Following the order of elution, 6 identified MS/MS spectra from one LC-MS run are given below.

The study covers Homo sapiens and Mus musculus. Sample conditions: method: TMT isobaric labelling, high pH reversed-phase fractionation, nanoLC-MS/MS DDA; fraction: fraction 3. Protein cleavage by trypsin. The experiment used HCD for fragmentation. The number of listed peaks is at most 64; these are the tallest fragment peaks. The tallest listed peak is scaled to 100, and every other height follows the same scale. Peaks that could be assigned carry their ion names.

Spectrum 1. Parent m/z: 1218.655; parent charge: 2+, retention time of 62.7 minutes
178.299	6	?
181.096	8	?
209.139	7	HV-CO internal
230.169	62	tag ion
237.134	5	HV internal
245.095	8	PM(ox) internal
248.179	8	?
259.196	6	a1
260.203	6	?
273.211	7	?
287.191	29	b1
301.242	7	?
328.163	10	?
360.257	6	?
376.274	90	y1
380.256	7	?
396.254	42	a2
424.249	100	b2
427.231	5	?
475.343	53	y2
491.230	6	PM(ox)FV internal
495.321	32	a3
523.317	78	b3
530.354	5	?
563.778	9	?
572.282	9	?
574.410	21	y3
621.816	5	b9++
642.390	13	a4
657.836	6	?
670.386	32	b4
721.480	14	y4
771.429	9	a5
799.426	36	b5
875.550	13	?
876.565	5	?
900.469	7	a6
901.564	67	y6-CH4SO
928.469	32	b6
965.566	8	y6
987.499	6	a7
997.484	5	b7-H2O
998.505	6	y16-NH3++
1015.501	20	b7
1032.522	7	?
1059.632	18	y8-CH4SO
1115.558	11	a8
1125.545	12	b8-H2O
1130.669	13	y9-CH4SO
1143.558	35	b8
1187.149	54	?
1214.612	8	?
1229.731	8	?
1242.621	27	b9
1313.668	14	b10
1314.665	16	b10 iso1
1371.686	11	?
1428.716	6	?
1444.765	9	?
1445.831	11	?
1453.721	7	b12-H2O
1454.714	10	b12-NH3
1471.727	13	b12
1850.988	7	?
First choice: (tmt)-GHVFEESQVAGTPM(ox)FVVK(tmt) (very strong, 99%)
Matched intensity: 80%

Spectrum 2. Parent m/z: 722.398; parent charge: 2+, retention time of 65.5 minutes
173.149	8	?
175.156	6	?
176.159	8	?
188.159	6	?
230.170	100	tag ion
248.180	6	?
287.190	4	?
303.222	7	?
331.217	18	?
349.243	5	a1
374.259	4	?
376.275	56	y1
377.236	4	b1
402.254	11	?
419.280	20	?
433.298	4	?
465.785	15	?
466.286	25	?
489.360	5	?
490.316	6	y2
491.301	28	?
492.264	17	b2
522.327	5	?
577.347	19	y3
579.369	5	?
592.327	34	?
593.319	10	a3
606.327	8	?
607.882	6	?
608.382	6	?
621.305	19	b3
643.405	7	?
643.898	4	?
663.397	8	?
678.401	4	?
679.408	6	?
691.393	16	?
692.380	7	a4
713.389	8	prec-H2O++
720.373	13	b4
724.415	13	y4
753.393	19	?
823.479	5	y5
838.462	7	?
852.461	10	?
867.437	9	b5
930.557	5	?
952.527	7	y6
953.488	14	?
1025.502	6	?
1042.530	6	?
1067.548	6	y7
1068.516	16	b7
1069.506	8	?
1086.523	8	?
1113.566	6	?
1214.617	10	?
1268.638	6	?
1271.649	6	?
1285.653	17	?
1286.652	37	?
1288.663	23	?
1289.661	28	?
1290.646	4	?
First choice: (tmt)-FDEVFSNK(tmt) (very strong, 99%)
Matched intensity: 39%

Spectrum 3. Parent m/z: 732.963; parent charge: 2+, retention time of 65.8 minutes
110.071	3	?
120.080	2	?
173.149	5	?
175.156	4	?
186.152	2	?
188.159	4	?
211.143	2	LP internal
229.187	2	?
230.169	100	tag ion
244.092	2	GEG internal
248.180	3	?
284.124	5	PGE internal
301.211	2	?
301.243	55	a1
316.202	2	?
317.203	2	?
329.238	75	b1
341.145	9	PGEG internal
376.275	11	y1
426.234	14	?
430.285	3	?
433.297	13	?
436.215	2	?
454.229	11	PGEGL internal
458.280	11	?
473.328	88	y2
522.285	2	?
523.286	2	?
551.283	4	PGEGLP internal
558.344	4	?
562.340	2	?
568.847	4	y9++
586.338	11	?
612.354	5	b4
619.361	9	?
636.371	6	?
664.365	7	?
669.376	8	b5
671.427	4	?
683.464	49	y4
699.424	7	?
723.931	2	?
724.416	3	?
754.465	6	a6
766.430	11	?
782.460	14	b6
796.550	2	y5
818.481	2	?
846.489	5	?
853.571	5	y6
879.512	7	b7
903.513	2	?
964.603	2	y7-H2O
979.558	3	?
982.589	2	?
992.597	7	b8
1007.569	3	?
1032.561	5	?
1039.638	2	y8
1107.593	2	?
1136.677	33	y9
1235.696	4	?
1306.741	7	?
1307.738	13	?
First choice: (tmt)-VPGEGLPLPK(tmt) (very strong, 99%)
Matched intensity: 72%
Apparently also in the isolation window: (tmt)-VEQLFGEGK(tmt) (2+), giving y2 433.30; b2 458.28; y3 562.34; b3 586.34; y4 619.36; b4 699.42; y5 766.43; b5 846.49; b6 903.51; y7 1007.57; b7 1032.56

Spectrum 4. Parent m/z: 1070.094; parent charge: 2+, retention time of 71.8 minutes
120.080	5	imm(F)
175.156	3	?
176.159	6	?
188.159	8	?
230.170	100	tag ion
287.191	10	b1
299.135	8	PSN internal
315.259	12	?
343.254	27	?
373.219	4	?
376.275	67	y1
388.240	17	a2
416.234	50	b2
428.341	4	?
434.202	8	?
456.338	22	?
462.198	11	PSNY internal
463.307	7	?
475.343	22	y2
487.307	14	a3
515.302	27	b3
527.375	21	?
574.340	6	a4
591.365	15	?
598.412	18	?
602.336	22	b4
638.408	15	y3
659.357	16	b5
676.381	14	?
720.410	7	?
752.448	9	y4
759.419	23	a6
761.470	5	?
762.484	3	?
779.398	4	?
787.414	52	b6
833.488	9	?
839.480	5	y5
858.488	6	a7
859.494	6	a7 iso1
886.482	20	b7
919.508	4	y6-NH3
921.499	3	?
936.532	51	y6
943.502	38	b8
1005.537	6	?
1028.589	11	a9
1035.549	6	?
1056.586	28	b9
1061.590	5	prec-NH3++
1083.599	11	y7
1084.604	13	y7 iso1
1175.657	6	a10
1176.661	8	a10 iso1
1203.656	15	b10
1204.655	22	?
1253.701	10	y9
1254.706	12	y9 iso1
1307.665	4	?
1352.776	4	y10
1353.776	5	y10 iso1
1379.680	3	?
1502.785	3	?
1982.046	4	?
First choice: (tmt)-GEVSGQVGLFPSNYVK(tmt) (very strong, 99%)
Matched intensity: 75%
Apparently also in the isolation window: (tmt)-LIAAYC(cam)NVGDIEGASK(tmt) (2+), giving b2 456.34; y2 463.31; b3 527.38; y4 591.37; b4 598.41; y5 720.41; b5 761.47; y6 833.49; b6 921.50; y8 1005.54; b7 1035.55

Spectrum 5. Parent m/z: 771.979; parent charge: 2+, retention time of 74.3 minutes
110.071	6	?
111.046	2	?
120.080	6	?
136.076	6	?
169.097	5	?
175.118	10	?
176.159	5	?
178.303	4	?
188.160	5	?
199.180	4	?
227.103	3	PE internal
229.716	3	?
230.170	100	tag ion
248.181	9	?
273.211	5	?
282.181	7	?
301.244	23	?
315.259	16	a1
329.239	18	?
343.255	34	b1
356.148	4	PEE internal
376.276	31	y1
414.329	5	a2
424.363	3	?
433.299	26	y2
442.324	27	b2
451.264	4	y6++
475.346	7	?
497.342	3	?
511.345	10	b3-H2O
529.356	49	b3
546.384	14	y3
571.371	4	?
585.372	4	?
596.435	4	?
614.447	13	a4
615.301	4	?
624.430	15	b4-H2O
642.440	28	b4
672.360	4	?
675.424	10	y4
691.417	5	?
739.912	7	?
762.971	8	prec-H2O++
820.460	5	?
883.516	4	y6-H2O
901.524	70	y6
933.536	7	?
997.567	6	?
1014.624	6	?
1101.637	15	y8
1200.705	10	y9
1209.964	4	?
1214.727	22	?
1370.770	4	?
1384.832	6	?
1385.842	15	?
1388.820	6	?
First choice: (tmt)-LVSIPEEIGK(tmt) (very strong, 99%)
Matched intensity: 67%

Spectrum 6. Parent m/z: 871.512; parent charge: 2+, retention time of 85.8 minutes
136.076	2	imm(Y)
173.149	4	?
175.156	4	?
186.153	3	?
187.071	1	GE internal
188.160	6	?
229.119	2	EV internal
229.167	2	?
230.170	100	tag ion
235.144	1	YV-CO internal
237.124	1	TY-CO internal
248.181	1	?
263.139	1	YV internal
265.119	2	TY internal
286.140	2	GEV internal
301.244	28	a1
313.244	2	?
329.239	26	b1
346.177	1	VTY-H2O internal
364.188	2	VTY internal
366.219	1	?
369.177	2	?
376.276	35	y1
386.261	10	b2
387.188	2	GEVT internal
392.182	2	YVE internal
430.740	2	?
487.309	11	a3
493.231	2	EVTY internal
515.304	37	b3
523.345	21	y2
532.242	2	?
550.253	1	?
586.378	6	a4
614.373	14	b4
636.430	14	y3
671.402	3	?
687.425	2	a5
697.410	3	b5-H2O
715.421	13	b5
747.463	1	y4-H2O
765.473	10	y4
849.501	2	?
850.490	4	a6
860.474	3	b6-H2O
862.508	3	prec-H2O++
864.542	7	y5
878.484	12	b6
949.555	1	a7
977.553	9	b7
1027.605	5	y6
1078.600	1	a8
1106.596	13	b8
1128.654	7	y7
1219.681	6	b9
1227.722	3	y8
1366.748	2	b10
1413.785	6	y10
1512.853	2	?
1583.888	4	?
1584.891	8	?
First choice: (tmt)-VGEVTYVELFK(tmt) (very strong, 99%)
Matched intensity: 90%